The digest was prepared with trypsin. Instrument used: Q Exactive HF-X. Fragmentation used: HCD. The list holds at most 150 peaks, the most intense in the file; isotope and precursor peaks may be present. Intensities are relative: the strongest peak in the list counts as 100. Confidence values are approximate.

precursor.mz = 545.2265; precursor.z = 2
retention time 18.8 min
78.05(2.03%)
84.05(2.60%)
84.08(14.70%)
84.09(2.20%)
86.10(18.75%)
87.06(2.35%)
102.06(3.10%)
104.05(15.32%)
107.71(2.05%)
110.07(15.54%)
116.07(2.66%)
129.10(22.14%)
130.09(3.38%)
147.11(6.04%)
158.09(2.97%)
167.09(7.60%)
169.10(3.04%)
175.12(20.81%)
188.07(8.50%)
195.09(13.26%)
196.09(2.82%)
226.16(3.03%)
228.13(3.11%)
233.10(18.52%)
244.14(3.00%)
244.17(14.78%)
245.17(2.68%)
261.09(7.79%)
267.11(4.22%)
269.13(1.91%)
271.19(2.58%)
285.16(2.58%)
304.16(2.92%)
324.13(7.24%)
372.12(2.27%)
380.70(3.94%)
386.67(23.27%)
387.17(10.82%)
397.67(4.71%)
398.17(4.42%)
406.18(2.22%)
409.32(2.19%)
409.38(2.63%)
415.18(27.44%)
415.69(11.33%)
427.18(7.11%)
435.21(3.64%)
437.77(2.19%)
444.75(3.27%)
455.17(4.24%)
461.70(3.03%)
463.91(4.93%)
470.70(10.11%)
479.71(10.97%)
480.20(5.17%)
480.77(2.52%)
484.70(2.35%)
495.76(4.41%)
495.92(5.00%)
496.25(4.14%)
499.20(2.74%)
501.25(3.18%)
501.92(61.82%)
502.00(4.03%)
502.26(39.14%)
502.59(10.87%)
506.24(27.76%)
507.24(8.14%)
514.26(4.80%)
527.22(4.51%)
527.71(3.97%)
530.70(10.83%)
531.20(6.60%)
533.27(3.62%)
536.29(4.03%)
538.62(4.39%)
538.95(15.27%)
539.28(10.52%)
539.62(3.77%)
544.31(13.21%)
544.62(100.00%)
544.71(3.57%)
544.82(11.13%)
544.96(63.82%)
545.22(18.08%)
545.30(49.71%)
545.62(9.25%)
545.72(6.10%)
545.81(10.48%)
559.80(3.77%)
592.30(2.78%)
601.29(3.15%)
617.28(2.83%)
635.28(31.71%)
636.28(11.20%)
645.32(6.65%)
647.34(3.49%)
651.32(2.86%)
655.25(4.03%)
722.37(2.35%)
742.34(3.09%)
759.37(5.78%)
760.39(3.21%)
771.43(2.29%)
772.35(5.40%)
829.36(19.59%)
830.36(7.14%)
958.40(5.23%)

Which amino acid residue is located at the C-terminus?
R, arginine.

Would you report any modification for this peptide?
No, nothing to report.

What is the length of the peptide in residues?
Length: 9 residues.

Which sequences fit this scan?
MEGHEAMER (99%)

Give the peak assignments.
y5 (635.28), y4 (506.24), y7 2+ (415.18), y6 2+ (386.67), y1 (175.12), y7 (829.36), a2 (233.10), immonium H (110.07), immonium M (104.05), y7 2+ isotope (415.69), y5 isotope (636.28), y8 2+ (479.71), y6 2+ isotope (387.17), y8-H2O 2+ (470.70), y4 isotope (507.24), b2 (261.09), EGH internal (324.13), y7 isotope (830.36), a4 (427.18), y6 (772.35), y8 (958.40), y8 2+ isotope (480.20), b4 (455.17), b6 (655.25), y3 (435.21), immonium E (102.06), y1-NH3 (158.09), y2 (304.16), y5-H2O (617.28), immonium E-H2O (84.05), y7-H2O 2+ (406.18)

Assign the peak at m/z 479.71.
The identity of the m/z 479.71 peak is y8 2+: the last 8 residues (EGHEAMER), charge 2+.

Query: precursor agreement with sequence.
The calculated m/z comes out at 545.2262, for an error of +0.5 ppm.